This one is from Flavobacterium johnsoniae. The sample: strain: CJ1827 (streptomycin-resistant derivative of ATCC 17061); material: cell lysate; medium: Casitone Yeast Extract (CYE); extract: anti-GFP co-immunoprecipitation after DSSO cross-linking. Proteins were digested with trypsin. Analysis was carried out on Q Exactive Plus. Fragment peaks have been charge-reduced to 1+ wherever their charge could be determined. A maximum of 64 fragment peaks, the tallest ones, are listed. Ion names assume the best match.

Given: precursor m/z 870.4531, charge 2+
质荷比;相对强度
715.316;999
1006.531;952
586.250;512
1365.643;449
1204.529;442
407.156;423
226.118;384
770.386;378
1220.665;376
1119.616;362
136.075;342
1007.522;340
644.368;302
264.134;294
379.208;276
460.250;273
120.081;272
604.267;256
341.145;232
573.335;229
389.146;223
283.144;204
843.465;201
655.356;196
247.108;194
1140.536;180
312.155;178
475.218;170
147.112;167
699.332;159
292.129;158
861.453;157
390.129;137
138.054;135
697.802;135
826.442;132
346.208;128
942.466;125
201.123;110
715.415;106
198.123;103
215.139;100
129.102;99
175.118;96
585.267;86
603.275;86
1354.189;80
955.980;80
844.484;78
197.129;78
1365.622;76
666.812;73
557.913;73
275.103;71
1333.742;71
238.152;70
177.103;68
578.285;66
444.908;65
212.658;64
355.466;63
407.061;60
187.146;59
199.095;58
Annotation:
147.112 → y1 +K
346.208 → y4 +AGA
460.250 → y5 +N
573.335 → y6 +I
644.368 → y7 +A
715.415 → y8 +A
843.465 → y9 +Q
1006.531 → y10 +Y
1119.616 → y11 +I
1220.665 → y12 +T
1333.742 → y13 +L
292.129 → b2 +QY
407.156 → b3 +D
129.102 → y1-H2O
201.123 → y2-NH3
826.442 → y9-NH3
275.103 → b2-NH3
389.146 → b3-H2O
390.129 → b3-NH3
603.275 → b5-H2O
604.267 → b5-NH3
264.134 → a2
861.453 → p-H2O++
187.146 → int LT-CO
197.129 → int LT-H2O
215.139 → int LT
136.075 → Imm-Y
Sequences that fit:
  QYDLTIYQAAINAGAK (99%)
Modified residues: none
Calculated mass: 1738.8890 Da
Precursor error: +1.5 ppm
Bond coverage: 12 of 15
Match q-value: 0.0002
Taxon: Flavobacterium johnsoniae
Measured neutral mass: 1738.892 Da